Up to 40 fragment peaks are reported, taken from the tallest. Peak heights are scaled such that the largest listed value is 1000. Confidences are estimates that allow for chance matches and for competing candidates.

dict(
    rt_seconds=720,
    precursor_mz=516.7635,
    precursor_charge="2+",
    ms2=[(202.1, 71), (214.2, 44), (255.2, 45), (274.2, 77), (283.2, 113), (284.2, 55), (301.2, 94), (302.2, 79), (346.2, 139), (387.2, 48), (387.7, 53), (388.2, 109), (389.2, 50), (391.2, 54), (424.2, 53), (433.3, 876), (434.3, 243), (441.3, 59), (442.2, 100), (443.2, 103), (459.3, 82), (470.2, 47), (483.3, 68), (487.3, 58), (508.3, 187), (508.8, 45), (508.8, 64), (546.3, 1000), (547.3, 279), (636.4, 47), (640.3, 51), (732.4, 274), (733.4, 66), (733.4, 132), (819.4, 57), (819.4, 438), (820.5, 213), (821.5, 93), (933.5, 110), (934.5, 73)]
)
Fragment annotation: 346.2 is y3 | 433.3 is y4 | 546.3 is y5 | 732.4 is y6 | 819.4 is y7 | 933.5 is y8 | 214.2 is b2 | 301.2 is b3 | 487.3 is b4 | 283.2 is b3-H2O | 470.2 is b4-NH3 | 459.3 is a4 | 434.3 is y4 M+1 | 547.3 is y5 M+1 | 733.4 is y6 M+1 | 820.5 is y7 M+1 | 934.5 is y8 M+1
Candidate: VNSWISGNR (confident)
Modifications: none; Chemical formula: C44H69N15O14; Intensity explained: 71%; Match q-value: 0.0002; Protein match: Vacuolar serine-type carboxypeptidase ATG42 (ATG42, P38109); Position in protein: 488-496; Species: Saccharomyces cerevisiae; Termini: one end was not made by the enzyme; Order taken from the database: G7-R9

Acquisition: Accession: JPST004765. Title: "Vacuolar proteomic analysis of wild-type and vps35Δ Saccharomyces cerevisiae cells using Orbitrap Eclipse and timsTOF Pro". The analysed material came from Saccharomyces cerevisiae. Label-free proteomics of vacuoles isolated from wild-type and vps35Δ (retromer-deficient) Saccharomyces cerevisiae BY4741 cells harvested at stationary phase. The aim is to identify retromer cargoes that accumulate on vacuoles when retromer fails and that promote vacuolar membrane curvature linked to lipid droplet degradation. The sample: strain: BY4741; material: isolated vacuoles; genotype: wild type; time: stationary phase. The proteins had been digested by trypsin. MS2 resolution: low (0.5 m/z tolerance).